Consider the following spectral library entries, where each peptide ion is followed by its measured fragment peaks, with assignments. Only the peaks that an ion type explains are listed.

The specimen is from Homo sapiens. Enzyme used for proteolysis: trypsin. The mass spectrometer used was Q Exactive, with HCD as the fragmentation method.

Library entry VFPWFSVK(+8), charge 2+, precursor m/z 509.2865
120.081,100 immonium F
137.116,9 y1-H2O
155.127,17 y1
159.091,4 immonium W
219.149,41 a2
235.107,4 internal-FS
247.144,7 b2
254.195,3 y2
256.144,14 internal-PW-CO
284.138,23 internal-PW
334.151,2 internal-WF
341.226,9 y3
386.217,19 y6^2
421.187,3 internal-WFS
431.208,7 internal-FPW
488.294,17 y4
518.239,7 internal-PWFS
674.372,15 y5
771.425,23 y6
Reliability: high, 99%

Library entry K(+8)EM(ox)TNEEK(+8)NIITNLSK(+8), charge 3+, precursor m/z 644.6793
102.055,15 immonium E
137.116,100 y1-H2O
155.127,21 y1
200.140,11 internal-NI-CO
216.097,11 internal-TN
224.148,9 y2-H2O
228.135,9 internal-NI
242.159,24 y2
248.150,12 b2-H2O
266.158,5 b2
329.182,8 internal-ITN
355.242,6 y3
442.268,4 internal-NIIT
469.283,5 y4
559.754,4 b9-H2O^2
560.253,7 b9-NH3^2
568.760,6 b9^2
570.334,19 y5
625.308,6 b10^2
683.419,22 y6
757.326,5 b6
796.501,11 y7
886.366,8 b7
910.548,15 y8
Reliability: high, 99%

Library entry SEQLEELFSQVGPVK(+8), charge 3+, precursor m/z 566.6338
101.071,21 immonium Q
102.055,14 immonium E
120.081,100 immonium F
137.116,9 y1-H2O
155.081,7 internal-GP
155.127,15 y1
169.133,10 internal-PV-CO
189.087,13 a2
197.128,9 internal-PV
215.139,7 internal-LE-CO
216.098,9 internal-SQ
217.081,10 b2
241.080,5 internal-EE-H2O
243.134,9 internal-LE
254.149,5 internal-VGP
259.092,7 internal-EE
345.139,14 b3
351.247,13 y3
354.166,6 internal-LEE-H2O
372.175,7 internal-LEE
408.269,33 y4
458.223,8 b4
507.338,20 y5
618.372,7 y6-NH3
635.396,6 y6
716.306,8 b6
722.427,30 y7
869.497,14 y8
Reliability: high, 99%

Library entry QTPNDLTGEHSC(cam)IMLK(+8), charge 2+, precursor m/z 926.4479
101.071,12 a1
110.071,24 immonium H
137.116,38 y1-H2O
155.127,44 y1
202.118,27 a2
212.103,56 b2-H2O
213.087,10 b2-NH3
230.113,27 b2
268.210,30 y2
327.129,100 internal-PND
399.251,28 y3
440.215,15 internal-PNDL
538.221,14 b5-H2O
539.210,18 b5-NH3
759.396,25 y6
811.890,60 y14^2
896.453,27 y7
917.441,21 precursor-H2O^2
917.932,29 precursor-NH3^2
1082.517,38 y9
1183.566,38 y10
1296.655,18 y11
1622.781,18 y14
Reliability: high, 99%

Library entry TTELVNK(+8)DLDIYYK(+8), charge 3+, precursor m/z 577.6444
102.055,18 immonium E
136.076,100 immonium Y
137.116,68 y1-H2O
155.127,49 y1
175.107,62 a2
185.092,38 b2-H2O
201.123,11 internal-DL-CO
203.102,39 b2
215.139,27 internal-EL-CO
229.118,9 internal-DL
231.097,19 internal-TE
243.134,23 internal-EL
251.159,10 internal-NK(+8)
314.134,15 b3-H2O
318.190,46 y2
344.145,9 internal-DLD
481.253,26 y3
594.332,21 y4
700.398,7 y11^2
707.380,8 b12^2
709.365,12 y5
822.450,10 y6
937.470,16 y7
1073.587,7 y8
1187.623,11 y9
Reliability: high, 99%

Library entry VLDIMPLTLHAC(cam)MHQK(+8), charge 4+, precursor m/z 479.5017
104.053,69 immonium M
110.071,43 immonium H
137.116,13 y1-H2O
183.149,27 internal-PL-CO
185.164,62 a2
201.123,100 internal-LD-CO
211.144,21 internal-PL
213.159,25 b2
229.118,38 internal-LD
265.175,10 y2-H2O
266.158,17 y2-NH3
283.185,9 y2
294.181,13 internal-PLT-H2O
312.190,20 internal-PLT
328.186,52 b3
420.243,9 y3
460.208,15 y7^2
567.274,11 y9^2
623.816,9 y10^2
672.340,17 y11^2
711.311,9 y5
782.350,20 y6
919.409,20 y7
1032.492,7 y8
1133.545,7 y9
Reliability: high, 99%